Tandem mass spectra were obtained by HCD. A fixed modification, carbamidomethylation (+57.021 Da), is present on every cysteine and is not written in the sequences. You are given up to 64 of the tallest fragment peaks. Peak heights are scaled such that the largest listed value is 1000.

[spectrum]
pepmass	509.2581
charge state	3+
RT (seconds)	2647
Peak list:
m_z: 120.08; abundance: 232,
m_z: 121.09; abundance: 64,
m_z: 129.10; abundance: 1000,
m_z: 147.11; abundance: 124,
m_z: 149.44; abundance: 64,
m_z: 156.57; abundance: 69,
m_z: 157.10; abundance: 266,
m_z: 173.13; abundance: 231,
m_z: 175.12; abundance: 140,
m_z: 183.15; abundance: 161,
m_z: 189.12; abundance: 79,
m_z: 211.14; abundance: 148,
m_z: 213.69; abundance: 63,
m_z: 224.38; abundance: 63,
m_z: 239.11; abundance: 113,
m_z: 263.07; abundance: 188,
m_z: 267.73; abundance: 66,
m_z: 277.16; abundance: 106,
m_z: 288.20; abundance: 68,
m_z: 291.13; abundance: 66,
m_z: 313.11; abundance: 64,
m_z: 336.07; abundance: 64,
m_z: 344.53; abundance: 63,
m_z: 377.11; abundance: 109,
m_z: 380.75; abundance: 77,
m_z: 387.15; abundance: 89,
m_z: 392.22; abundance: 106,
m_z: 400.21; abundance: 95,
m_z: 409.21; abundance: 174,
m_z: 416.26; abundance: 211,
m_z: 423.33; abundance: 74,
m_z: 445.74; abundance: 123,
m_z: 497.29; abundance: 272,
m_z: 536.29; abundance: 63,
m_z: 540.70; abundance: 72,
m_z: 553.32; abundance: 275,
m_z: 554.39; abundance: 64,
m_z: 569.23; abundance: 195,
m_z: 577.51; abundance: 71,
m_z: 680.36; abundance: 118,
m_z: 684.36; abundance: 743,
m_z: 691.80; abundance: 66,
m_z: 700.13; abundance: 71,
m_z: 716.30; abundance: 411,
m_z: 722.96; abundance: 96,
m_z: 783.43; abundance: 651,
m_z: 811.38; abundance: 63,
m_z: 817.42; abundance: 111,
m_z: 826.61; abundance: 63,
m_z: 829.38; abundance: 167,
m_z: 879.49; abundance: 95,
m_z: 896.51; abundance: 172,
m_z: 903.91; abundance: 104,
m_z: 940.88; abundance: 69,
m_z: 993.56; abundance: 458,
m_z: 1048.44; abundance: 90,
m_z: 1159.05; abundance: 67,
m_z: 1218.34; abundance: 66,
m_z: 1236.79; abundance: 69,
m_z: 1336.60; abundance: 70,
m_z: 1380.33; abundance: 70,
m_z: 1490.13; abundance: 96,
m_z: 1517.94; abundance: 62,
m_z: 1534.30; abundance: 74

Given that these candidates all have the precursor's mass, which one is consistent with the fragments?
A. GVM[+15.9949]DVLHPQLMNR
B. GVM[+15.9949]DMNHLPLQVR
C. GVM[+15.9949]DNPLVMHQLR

C
The b and y ions that match come to 2 for A, 2 for B and 12 for C.

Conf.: very high
Peaks accounted for: 129.10 [a(2)+], 157.10 [b(2)+], 175.12 [y(1)+], 183.15 [internal-PL-CO], 211.14 [internal-PL], 263.07 [internal-M[+15.9949]D], 277.16 [y(4)++], 288.20 [y(2)+], 377.11 [internal-M[+15.9949]DN], 392.22 [y(6)++], 416.26 [y(3)+], 497.29 [y(8)++], 536.29 [y(4)-NH3+], 553.32 [y(4)+], 684.36 [y(5)+], 783.43 [y(6)+], 879.49 [y(7)-NH3+], 896.51 [y(7)+], 993.56 [y(8)+]